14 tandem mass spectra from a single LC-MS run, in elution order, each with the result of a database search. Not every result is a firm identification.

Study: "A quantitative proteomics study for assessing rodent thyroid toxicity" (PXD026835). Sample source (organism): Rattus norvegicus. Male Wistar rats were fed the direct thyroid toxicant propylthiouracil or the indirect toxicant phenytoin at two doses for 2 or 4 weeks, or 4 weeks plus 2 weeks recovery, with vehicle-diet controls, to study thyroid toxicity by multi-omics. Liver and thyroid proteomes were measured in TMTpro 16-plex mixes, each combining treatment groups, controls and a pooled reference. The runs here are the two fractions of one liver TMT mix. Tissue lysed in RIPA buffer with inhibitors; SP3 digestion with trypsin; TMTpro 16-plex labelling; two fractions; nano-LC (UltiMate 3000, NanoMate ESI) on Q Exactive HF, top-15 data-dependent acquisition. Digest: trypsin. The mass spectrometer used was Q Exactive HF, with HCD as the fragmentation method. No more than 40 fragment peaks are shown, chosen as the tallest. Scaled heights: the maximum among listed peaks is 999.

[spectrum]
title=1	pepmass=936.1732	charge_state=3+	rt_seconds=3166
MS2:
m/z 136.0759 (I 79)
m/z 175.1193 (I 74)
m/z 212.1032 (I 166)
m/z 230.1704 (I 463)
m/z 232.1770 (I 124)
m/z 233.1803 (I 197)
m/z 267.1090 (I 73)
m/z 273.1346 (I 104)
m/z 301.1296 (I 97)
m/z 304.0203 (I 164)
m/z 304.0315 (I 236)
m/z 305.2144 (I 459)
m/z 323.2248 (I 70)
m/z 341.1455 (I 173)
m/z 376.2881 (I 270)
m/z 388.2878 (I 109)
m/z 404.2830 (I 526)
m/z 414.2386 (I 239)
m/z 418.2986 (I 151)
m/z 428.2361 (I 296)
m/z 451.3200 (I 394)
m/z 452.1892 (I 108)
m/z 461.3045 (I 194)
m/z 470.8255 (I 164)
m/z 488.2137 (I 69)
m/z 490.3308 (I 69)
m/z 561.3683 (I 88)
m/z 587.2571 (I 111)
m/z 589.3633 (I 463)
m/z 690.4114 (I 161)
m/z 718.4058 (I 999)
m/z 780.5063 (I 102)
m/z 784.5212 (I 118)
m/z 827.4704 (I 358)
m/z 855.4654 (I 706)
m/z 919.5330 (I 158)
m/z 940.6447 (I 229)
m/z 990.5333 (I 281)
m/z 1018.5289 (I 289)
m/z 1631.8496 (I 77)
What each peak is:
y1 451.32
y3 940.64
y3++ 470.83
b1 404.28
b2 461.30
b3 589.36
b4 718.41
b5 855.47
b5++ 428.24
b6 1018.53
a1 376.29
a3 561.37
a4 690.41
a5 827.47
a6 990.53
internal PN 212.10
internal EH 267.11
internal HY-CO 273.13
internal HY 301.13
internal PNE 341.15
internal GQEH 452.19
internal PNEF 488.21
internal GK(tmtpro) 490.33
imm(Y) 136.08
cleaved tag 305.21
Best hit: (tmtpro)-VGQEHYPNEFTSGDGK(tmtpro)K(tmtpro) as its M+1 isotope
Estimated confidence: 99%
Also possible: nothing close
Monoisotopic mass: 2804.4915 Da | Protein match: Beta-ureidopropionase (Upb1, Q03248) | Residues: 289-305

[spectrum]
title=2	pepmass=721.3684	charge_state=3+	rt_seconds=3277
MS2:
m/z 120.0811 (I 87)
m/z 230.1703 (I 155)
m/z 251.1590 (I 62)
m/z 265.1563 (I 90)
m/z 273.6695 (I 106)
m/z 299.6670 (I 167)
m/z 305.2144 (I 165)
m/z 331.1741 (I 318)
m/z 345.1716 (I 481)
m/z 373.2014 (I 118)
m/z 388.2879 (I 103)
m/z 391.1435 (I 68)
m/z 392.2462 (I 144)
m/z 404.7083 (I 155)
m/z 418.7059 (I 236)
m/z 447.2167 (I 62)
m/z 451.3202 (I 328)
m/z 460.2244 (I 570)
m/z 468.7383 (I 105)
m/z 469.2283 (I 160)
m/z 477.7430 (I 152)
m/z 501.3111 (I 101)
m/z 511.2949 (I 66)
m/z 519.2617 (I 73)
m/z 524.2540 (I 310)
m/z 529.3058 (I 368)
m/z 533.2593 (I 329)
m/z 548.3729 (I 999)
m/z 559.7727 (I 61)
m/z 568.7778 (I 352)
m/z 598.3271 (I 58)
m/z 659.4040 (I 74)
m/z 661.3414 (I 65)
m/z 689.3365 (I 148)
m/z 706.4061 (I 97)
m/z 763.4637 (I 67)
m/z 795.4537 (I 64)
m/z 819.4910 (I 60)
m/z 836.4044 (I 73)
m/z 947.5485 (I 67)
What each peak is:
y1 451.32
y2 548.37
y4 763.46
b1 392.25
b2 529.31
b2++ 265.16
b3 689.34
b3++ 345.17
b4 836.40
b4++ 418.71
b5++ 469.23
b6++ 533.26
b7++ 568.78
y3-NH3 659.40
b2-H2O 511.29
b5-H2O++ 460.22
b6-H2O++ 524.25
b7-H2O++ 559.77
a2 501.31
a3 661.34
imm(F) 120.08
cleaved tag 305.21
Best hit: (tmtpro)-SHC(cam)FTQAMMSQPK(tmtpro) as its M+1 isotope
Estimated confidence: 99%
Also possible: nothing close
Monoisotopic mass: 2160.0775 Da | Protein match: Phosphatidylethanolamine N-methyltransferase (Pemt, Q08388) | Residues: 68-80

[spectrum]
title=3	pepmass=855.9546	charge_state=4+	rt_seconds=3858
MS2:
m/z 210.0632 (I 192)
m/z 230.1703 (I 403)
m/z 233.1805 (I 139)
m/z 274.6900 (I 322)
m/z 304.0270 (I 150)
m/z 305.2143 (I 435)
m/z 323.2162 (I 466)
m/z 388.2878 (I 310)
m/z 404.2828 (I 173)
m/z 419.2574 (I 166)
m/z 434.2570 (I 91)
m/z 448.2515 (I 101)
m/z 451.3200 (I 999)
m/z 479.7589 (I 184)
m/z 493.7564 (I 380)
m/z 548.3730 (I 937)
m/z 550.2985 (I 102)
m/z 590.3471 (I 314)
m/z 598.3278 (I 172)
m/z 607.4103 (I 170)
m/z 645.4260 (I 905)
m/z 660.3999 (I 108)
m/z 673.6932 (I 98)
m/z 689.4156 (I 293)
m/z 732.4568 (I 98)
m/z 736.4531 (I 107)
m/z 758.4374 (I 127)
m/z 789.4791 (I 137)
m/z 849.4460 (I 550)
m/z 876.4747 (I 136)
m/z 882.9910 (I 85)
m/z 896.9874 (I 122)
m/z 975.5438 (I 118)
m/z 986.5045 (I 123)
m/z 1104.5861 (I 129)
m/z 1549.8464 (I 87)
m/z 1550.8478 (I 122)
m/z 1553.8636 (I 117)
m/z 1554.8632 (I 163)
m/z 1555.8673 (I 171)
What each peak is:
y1 451.32
y2 548.37
y2++ 274.69
y3 645.43
y3++ 323.22
y4 732.46
y5 789.48
b1 404.28
b3 590.35
b4 689.42
b5 849.45
b6 986.50
b6++ 493.76
b7++ 550.30
b10++ 896.99
b10+++ 598.33
b12+++ 673.69
cleaved tag 305.21
Best hit: (tmtpro)-VGEVC(cam)HITC(cam)K(tmtpro)PEYAYGSAGSPPK(tmtpro) as its M+1 isotope
Estimated confidence: 99%
Also possible: nothing close
Monoisotopic mass: 3418.7835 Da | Protein match: Peptidyl-prolyl cis-trans isomerase FKBP4 (Fkbp4, Q9QVC8) | Residues: 99-121

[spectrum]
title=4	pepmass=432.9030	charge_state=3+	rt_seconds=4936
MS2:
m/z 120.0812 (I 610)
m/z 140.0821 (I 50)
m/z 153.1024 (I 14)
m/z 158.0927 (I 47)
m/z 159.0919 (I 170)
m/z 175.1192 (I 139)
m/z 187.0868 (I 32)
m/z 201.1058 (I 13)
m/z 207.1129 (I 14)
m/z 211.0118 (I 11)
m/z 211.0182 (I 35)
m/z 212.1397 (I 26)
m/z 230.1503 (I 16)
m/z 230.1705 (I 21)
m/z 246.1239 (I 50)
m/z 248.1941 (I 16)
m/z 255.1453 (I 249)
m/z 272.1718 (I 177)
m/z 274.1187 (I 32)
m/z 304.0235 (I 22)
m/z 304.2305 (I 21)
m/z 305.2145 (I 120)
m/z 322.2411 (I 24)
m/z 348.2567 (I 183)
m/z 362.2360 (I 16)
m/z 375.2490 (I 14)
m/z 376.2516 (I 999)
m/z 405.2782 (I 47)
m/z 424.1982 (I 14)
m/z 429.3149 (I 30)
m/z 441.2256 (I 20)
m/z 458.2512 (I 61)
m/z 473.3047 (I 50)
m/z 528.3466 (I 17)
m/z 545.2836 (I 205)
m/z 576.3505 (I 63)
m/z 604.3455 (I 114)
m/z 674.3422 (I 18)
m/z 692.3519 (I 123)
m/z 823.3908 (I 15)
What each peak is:
y1 175.12
y2 272.17
y3 458.25
y4 545.28
y5 692.35
y6 823.39
b1 376.25
b2 473.30
b3 604.35
y1-NH3 158.09
y2-NH3 255.15
y3-NH3 441.23
y5-H2O 674.34
a1 348.26
a3 576.35
internal SW-CO 246.12
internal SW 274.12
imm(F) 120.08
imm(W) 159.09
cleaved tag 305.21
Best hit: (tmtpro)-APMFSWPR as its M+1 isotope
Estimated confidence: 99%
Also possible: nothing close
Monoisotopic mass: 1294.6817 Da | Protein match: Carbamoyl-phosphate synthase [ammonia], mitochondrial (Cps1, P07756) | Residues: 1310-1317

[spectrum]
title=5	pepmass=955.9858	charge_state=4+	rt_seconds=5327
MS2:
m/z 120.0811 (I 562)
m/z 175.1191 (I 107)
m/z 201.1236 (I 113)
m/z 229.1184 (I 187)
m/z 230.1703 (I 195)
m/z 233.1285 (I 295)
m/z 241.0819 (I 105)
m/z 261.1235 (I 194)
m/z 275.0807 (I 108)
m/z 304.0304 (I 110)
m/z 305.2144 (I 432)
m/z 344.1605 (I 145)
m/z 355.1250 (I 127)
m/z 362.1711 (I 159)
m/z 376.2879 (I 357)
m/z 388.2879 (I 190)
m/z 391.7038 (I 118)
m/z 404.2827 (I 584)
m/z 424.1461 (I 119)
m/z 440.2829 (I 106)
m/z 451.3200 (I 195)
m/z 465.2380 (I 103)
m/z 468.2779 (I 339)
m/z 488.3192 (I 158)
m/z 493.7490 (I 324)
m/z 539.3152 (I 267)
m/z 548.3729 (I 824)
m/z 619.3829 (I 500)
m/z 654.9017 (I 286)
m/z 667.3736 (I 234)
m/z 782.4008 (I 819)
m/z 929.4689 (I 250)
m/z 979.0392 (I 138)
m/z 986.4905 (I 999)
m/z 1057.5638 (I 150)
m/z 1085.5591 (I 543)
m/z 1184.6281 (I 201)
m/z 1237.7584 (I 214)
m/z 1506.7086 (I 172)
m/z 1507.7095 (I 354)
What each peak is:
y1 451.32
y2 548.37
y5 1237.76
y5++ 619.38
y6++ 654.90
y12++ 979.04
b1 468.28
b2 539.32
b3 667.37
b4 782.40
b5 929.47
b6 986.49
b7 1085.56
b8 1184.63
a1 440.28
a7 1057.56
internal VE-CO 201.12
internal VE 229.12
internal PY-CO 233.13
internal PY 261.12
internal NC(cam) 275.08
internal PYT-H2O 344.16
internal PYT 362.17
imm(F) 120.08
cleaved tag 305.21
Best hit: (tmtpro)-YAQDFGVVEENC(cam)FPYTATDAPC(cam)K(tmtpro)PK(tmtpro) as its M+1 isotope
Estimated confidence: 98%
Also possible: nothing close
Monoisotopic mass: 3818.9106 Da | Protein match: Dipeptidyl peptidase 1 (Ctsc, P80067) | Residues: 309-333

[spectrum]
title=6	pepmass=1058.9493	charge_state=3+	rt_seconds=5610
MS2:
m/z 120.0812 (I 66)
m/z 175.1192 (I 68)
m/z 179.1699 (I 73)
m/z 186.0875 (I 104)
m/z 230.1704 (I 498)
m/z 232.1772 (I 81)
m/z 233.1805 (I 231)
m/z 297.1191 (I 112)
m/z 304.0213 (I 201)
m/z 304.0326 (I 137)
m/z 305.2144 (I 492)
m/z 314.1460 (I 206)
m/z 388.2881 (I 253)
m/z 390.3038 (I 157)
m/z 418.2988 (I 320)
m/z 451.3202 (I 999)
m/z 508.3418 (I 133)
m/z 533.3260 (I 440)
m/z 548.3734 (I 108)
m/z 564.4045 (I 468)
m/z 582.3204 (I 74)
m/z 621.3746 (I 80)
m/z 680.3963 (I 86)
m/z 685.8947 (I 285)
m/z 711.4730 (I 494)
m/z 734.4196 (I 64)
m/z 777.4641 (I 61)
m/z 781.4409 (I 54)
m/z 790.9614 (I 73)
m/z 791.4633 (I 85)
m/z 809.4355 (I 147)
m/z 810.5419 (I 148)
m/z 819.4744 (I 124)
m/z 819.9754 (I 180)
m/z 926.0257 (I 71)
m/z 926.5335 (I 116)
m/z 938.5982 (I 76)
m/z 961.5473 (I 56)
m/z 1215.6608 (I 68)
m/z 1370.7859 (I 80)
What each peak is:
y1 451.32
y2 564.40
y3 711.47
y4 810.54
y5 938.60
b1 418.30
b2 533.33
b3 680.40
b4 809.44
b5++ 621.37
b6 1370.79
b6++ 685.89
b7++ 734.42
b8++ 790.96
b9++ 819.47
b11++ 926.03
b12++ 961.55
a1 390.30
a4 781.44
internal NA 186.09
internal NAQ 314.15
imm(F) 120.08
cleaved tag 305.21
b8++ isotope 791.46
b9++ isotope 819.98
b11++ isotope 926.53
Best hit: (tmtpro)-IDFEK(tmtpro)EPLGVNAQGQQVFLK(tmtpro) as its M+2 isotope
Estimated confidence: 99%
Also possible: nothing close
Monoisotopic mass: 3171.8114 Da | Protein match: Cytoplasmic aconitate hydratase (Aco1, Q63270) | Residues: 568-587

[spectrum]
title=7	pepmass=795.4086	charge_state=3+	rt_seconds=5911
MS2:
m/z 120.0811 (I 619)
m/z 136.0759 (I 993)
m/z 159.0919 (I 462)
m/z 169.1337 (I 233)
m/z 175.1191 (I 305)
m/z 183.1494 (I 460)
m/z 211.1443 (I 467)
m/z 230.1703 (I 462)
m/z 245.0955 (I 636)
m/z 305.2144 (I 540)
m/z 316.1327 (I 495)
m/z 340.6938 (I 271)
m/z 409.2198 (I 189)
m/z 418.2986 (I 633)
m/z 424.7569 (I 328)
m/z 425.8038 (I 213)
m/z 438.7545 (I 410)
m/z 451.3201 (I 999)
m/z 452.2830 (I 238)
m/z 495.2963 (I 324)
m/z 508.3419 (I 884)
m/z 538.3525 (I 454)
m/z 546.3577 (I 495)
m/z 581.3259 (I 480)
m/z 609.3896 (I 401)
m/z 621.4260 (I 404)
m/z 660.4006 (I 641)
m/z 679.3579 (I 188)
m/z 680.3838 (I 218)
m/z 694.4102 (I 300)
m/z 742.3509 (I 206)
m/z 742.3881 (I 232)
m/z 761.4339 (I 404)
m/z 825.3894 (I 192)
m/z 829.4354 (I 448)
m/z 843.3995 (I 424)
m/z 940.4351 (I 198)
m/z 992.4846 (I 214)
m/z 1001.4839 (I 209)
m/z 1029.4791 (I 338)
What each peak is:
y1 451.32
y2 538.35
y3 609.39
b3 742.35
b4 843.40
b5 1029.48
b4-H2O 825.39
a5 1001.48
imm(Y) 136.08
imm(W) 159.09
cleaved tag 305.21
Best hit: (tmtpro)-YC(cam)NTWPMAVSM(ox)LASK(tmtpro) as its M+1 isotope
Estimated confidence: 60%
Also possible: (tmtpro)-YC(cam)NTWPM(ox)AVSMLASK(tmtpro) as its M+1 isotope (prob. 25%); other (prob. 15%)
Protein match: Sorbitol dehydrogenase (Sord, P27867) | Residues: 300-314

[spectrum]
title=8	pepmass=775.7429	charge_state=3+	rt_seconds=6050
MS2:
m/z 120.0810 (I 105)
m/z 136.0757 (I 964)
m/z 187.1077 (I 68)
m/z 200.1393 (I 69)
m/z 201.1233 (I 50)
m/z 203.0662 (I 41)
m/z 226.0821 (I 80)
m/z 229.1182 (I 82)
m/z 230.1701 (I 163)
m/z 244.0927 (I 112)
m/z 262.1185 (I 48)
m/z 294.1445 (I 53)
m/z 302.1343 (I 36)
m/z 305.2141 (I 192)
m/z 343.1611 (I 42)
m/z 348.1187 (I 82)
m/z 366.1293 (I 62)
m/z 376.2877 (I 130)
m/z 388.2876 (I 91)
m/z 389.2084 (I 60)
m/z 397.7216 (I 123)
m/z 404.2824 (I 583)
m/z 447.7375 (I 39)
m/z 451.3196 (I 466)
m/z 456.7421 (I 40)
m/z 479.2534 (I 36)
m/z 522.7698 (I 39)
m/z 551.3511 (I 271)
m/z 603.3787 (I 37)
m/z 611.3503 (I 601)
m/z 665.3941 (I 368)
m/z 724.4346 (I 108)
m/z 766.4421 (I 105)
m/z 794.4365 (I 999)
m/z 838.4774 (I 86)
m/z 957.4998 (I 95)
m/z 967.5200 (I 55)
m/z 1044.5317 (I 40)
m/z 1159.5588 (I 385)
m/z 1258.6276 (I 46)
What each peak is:
y1 451.32
y2 611.35
y3 724.43
y4 838.48
y5 967.52
b1 404.28
b2 551.35
b3 665.39
b4 794.44
b5 957.50
b6 1044.53
b7 1159.56
b8 1258.63
a1 376.29
a4 766.44
internal VE-CO 201.12
internal SD 203.07
internal NE-H2O 226.08
internal VE 229.12
internal NE 244.09
internal FN 262.12
internal SDV 302.13
internal VEN 343.16
internal YSD-H2O 348.12
internal YSD 366.13
imm(F) 120.08
imm(Y) 136.08
cleaved tag 305.21
Best hit: (tmtpro)-VFNEYSDVVENLC(cam)K(tmtpro) as its M+1 isotope
Estimated confidence: 99%
Also possible: nothing close
Monoisotopic mass: 2323.2015 Da | Protein match: UDP-glucuronosyltransferase 2B1 (Ugt2b1, P09875) | Residues: 116-129

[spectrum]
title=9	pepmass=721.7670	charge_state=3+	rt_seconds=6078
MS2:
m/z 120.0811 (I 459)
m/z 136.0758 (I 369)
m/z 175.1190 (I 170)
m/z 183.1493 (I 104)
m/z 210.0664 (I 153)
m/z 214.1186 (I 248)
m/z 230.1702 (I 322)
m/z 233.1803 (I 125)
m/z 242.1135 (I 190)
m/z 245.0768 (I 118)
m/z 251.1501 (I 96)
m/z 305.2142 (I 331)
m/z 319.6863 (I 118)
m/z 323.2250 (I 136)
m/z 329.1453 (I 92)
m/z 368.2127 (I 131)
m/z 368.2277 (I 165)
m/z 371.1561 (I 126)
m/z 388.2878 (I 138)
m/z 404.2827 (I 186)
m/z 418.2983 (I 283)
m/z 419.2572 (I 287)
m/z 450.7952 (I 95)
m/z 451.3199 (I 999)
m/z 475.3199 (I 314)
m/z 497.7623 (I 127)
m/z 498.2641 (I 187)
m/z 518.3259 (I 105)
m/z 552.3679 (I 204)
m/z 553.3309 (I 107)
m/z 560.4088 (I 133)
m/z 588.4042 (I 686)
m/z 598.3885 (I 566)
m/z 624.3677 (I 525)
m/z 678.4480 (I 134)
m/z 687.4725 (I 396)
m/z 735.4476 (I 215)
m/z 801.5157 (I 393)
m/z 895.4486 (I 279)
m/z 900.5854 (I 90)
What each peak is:
y1 451.32
y2 598.39
y3 735.45
y3++ 368.23
b1 418.30
b2 475.32
b3 588.40
b4 687.47
b5 801.52
b6 900.59
a3 560.41
internal VN 214.12
internal DE 245.08
internal LH 251.15
internal NVD 329.15
imm(F) 120.08
cleaved tag 305.21
Best hit: (tmtpro)-LGIVNVDEAVLHFK(tmtpro) as its M+1 isotope
Estimated confidence: 99%
Also possible: nothing close
Monoisotopic mass: 2161.2756 Da | Protein match: Phosphoinositide-3-kinase adaptor protein 1 (Pik3ap1, F1M784) | Residues: 617-630

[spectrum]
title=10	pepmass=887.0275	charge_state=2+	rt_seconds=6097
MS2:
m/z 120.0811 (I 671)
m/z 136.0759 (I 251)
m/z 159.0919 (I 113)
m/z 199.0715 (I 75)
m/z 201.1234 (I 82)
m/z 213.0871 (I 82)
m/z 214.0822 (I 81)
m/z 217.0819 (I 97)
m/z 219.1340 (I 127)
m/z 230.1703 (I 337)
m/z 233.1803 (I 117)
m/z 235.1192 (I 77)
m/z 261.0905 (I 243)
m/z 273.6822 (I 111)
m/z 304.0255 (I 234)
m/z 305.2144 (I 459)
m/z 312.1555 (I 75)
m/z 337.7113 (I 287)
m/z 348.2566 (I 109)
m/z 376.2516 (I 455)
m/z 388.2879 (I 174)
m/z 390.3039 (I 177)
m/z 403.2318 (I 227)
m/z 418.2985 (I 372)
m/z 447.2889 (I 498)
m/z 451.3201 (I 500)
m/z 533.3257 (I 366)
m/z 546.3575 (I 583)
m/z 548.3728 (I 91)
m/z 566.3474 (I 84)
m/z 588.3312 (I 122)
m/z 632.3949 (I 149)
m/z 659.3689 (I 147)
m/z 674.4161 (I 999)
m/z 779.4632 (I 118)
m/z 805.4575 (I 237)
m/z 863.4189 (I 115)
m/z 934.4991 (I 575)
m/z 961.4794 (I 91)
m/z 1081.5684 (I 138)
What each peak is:
y1 451.32
y2 566.35
b1 418.30
b2 533.33
b3 632.39
b4 779.46
a1 390.30
imm(F) 120.08
cleaved tag 305.21
Best hit: (tmtpro)-IDVFVQSLDK(tmtpro) as its M+1 isotope
Estimated confidence: 99%
Also possible: nothing close
Monoisotopic mass: 1771.0377 Da | Protein match: O-phosphoseryl-tRNA(Sec) selenium transferase (Sepsecs, A6IJH3) | Residues: 275-284

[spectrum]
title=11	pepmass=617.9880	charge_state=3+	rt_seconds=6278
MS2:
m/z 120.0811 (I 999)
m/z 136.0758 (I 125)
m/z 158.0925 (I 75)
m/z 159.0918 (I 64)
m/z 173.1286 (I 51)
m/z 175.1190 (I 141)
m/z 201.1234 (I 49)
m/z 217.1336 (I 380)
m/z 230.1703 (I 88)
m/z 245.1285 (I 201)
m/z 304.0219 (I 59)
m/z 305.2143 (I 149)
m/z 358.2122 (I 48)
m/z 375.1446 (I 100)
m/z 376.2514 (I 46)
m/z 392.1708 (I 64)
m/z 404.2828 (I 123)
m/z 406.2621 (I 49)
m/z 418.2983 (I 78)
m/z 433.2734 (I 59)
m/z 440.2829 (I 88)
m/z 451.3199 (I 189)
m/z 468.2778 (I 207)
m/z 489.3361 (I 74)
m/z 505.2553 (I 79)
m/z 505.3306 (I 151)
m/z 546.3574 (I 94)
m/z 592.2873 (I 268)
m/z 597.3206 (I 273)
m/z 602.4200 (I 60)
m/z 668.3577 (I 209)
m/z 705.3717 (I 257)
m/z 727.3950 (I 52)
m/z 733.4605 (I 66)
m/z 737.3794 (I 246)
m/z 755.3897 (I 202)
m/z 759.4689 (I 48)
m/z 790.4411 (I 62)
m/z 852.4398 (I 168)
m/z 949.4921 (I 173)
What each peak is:
y1 175.12
y3 392.17
y4 505.26
y5 592.29
y6 705.37
y7 852.44
y8 949.49
b1 468.28
b2 597.32
b3 668.36
b4 755.39
y1-NH3 158.09
y3-NH3 375.14
b4-H2O 737.38
a1 440.28
a4 727.40
internal LS-CO 173.13
internal LS 201.12
internal FP-CO 217.13
internal FP 245.13
internal PFL 358.21
imm(F) 120.08
imm(Y) 136.08
cleaved tag 305.21
Best hit: (tmtpro)-YEASFPFLSLC(cam)GR as its M+1 isotope
Estimated confidence: 99%
Also possible: nothing close
Monoisotopic mass: 1849.9357 Da | Protein match: UPF0598 protein C8orf82 homolog (Q642A4) | Residues: 90-102

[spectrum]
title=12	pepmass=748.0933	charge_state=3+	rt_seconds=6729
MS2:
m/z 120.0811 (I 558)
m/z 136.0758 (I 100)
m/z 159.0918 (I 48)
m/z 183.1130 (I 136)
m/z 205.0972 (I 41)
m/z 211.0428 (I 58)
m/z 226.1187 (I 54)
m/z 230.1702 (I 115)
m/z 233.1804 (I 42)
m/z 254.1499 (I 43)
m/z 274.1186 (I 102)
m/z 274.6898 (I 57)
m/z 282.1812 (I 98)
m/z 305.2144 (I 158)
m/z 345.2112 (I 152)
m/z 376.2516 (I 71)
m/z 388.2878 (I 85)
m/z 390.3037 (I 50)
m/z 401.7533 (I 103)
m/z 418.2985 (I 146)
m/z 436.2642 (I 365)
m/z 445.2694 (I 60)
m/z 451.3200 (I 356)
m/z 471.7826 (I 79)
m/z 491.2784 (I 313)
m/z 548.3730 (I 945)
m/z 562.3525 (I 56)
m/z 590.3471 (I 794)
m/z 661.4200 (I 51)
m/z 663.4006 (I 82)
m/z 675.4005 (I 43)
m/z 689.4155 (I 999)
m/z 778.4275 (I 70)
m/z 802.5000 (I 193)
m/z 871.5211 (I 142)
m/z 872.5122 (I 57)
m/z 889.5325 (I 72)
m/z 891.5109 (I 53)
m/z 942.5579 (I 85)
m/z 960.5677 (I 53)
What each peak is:
y1 451.32
y2 548.37
y2++ 274.69
y3 663.40
y4 778.43
y5 891.51
b1 376.25
b2 491.28
b3 590.35
b4 689.42
b5 802.50
b6 889.53
b7 960.57
b6-H2O 871.52
b7-H2O 942.56
a3 562.35
a4 661.42
internal FG 205.10
imm(F) 120.08
cleaved tag 305.21
Best hit: (tmtpro)-ADVVISAFGSVLDDPK(tmtpro) as its M+1 isotope
Estimated confidence: 99%
Also possible: nothing close
Monoisotopic mass: 2240.2549 Da | Protein match: Dihydropyrimidine dehydrogenase [NADP(+)] (Dpyd, A0A0G2K355) | Residues: 431-446

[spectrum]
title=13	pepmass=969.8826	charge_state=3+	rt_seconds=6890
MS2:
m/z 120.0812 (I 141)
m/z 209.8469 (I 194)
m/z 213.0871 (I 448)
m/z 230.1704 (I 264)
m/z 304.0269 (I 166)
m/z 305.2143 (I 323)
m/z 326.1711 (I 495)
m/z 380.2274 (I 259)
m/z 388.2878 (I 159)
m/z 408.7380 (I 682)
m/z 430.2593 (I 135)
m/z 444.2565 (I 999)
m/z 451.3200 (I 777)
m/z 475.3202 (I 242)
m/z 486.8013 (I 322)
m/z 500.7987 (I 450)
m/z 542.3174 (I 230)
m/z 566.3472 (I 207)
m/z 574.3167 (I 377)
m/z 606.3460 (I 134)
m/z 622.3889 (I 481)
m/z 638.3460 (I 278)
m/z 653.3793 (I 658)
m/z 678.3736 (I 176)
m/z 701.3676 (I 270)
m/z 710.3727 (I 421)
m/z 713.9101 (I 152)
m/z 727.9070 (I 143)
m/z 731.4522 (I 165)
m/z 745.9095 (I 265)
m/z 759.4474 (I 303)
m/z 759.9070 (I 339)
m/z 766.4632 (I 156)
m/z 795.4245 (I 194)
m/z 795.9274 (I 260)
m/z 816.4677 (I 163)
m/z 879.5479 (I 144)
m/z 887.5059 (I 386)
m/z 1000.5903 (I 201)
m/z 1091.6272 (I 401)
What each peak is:
y1 451.32
y2 566.35
y3 653.38
y4 766.46
y5 879.55
y7 1091.63
b2 475.32
b3 622.39
b4 759.45
b4++ 380.23
b5 816.47
b5++ 408.74
b6 887.51
b6++ 444.26
b7 1000.59
b7++ 500.80
b8++ 574.32
b9++ 638.35
b11++ 710.37
b12++ 759.91
b13++ 795.42
b11-H2O++ 701.37
a4 731.45
internal PD 213.09
internal LPD 326.17
imm(F) 120.08
cleaved tag 305.21
b13++ isotope 795.93
Best hit: (tmtpro)-GLFHGAIM(ox)QSGVALLPDLISDK(tmtpro) as its M+1 isotope
Estimated confidence: 99%
Also possible: nothing close
Monoisotopic mass: 2905.6232 Da

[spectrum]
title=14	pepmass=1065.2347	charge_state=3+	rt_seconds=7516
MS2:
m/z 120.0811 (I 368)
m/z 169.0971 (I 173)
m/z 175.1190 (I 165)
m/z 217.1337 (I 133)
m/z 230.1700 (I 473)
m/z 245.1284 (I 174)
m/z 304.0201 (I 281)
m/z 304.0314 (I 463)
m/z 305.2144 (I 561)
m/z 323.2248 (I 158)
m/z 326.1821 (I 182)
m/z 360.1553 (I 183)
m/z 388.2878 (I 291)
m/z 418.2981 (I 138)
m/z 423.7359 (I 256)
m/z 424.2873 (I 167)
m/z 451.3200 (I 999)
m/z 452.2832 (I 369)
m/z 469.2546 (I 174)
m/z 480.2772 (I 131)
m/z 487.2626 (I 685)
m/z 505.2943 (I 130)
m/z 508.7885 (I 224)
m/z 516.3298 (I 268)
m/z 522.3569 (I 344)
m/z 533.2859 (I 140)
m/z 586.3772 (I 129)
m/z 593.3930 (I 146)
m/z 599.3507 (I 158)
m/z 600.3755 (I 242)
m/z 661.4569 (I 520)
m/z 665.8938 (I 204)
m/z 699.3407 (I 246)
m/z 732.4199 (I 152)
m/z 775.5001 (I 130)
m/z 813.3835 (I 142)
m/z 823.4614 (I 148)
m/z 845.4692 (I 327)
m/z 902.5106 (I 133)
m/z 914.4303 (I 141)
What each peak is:
y1 175.12
y5 487.26
y7 699.34
y8 813.38
y9 914.43
b1 452.28
b2 599.35
b3++ 516.33
b5++ 600.38
b6++ 665.89
b9++ 845.47
y3-NH3 326.18
y5-H2O 469.25
a1 424.29
internal PFD 360.16
imm(F) 120.08
cleaved tag 305.21
Best hit: (tmtpro)-FFK(tmtpro)PAMPFDLMVFVTNPDGSPAR as its M+1 isotope
Estimated confidence: 99%
Also possible: nothing close
Monoisotopic mass: 3191.6797 Da | Protein match: Complement C3 (C3, P01026) | Residues: 363-385